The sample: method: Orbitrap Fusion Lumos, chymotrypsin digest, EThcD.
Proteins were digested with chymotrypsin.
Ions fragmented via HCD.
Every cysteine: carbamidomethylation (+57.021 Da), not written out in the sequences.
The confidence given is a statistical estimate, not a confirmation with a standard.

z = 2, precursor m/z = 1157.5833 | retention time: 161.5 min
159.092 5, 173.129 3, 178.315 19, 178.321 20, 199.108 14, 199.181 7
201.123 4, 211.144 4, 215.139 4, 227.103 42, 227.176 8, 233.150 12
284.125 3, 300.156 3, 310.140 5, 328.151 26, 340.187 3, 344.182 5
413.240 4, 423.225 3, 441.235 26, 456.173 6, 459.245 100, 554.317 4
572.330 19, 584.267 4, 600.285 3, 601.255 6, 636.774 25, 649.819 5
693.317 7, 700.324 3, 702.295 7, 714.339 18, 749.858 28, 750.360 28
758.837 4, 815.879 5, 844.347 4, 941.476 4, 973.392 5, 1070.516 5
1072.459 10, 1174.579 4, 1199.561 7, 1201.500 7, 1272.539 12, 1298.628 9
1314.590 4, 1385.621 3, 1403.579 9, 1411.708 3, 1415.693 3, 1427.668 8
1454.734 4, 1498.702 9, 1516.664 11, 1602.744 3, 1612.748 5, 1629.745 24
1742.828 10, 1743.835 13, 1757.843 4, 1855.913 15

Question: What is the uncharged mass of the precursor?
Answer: In daltons, 2313.152, from (m/z − 1.00728) × 2.

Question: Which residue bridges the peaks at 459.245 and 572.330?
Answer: The spacing of 113.085 matches leucine or isoleucine (L/I), whose residue mass is 113.084.

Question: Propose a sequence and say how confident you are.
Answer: ILPDQDKMEEVEAMLLPETL [0.99]

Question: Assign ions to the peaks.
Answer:
459.245	y_4
227.103	int(PE)
750.360	b_13^2 iso1
749.858	b_13^2
441.235	y_4-H2O
328.151	int(PET)
1629.745	b_14
572.330	y_5
714.339	b_12^2
1855.913	b_16
199.108	int(PE-CO)
1743.835	b_15 iso1
233.150	y_2
1742.828	b_15
1298.628	b_11
1498.702	b_13
227.176	b_2
1427.668	b_12
199.181	a_2
1199.561	b_10
456.173	int(PDQD)
1070.516	b_9
649.819	b_11^2
310.140	int(PET-H2O)
344.182	y_3-H2O
941.476	b_8
215.139	y_2-H2O
584.267	int(PDQDK)
211.144	int(LP)
554.317	y_5-H2O
340.187	int(LPE)
600.285	b_10^2
300.156	int(VEA)

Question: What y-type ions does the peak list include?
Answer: y2, y4 and y5.

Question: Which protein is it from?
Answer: Alpha-1-antichymotrypsin (SERPINA3, P01011), residues 277 to 296.